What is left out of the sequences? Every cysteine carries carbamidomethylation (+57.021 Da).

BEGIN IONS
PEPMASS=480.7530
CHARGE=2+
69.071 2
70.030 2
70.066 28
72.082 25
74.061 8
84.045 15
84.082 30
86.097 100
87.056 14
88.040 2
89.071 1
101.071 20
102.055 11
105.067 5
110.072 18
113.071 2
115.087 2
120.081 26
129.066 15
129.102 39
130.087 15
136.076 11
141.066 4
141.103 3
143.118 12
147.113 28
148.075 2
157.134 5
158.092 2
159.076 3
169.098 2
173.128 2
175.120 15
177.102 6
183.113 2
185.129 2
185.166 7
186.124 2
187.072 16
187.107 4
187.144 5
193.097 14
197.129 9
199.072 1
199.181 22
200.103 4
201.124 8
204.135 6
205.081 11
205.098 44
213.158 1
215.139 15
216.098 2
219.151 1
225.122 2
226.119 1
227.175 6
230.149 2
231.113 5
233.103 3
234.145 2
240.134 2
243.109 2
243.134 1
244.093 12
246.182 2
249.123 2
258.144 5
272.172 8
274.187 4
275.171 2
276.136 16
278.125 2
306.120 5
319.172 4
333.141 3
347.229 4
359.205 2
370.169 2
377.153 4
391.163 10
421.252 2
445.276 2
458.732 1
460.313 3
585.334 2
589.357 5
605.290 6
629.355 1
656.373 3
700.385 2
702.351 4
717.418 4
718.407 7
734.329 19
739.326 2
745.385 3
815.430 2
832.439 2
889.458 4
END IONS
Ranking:
- AGNEELTVK - 98%
Modifications: none; Error: -1.0 ppm; Share of listed intensity explained: 41%; Cleavages seen: 8 of 8; Protein match: Endoplasmin (Hsp90b1, P08113); Taxon: Mus musculus; Precursor neutral mass: 959.491 Da; Peptide ends: one end was not made by the enzyme
Matched peaks: {"imm(L/I)": 86.097, "y1-H2O": 129.102, "imm(K-NH3)": 84.082, "y1": 147.113, "imm(V)": 72.082, "a2": 101.071, "imm(E-H2O)": 84.045, "b2": 129.066, "y1-NH3": 130.087, "imm(N)": 87.056, "imm(E)": 102.055, "imm(T)": 74.061, "y5": 589.357, "y3": 347.229, "y8": 889.458, "y4": 460.313, "y2": 246.182, "y7": 832.439, "b3": 243.109, "y6-H2O": 700.385}

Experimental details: The sample was obtained from Mus musculus. Islets (~100 per mouse) lysed in RIPA, ethanol-precipitated, reduced/alkylated (TCEP/CAA), trypsin digested; nanoLC on 50 cm C18 column, 180 min gradient, Q Exactive Plus, top-10 data-dependent HCD, triplicate injections. Sample conditions: strain: NOD; material: pancreatic islets. The proteins had been digested by trypsin. Where isotope peaks gave a fragment's charge, it was converted to its singly charged m/z.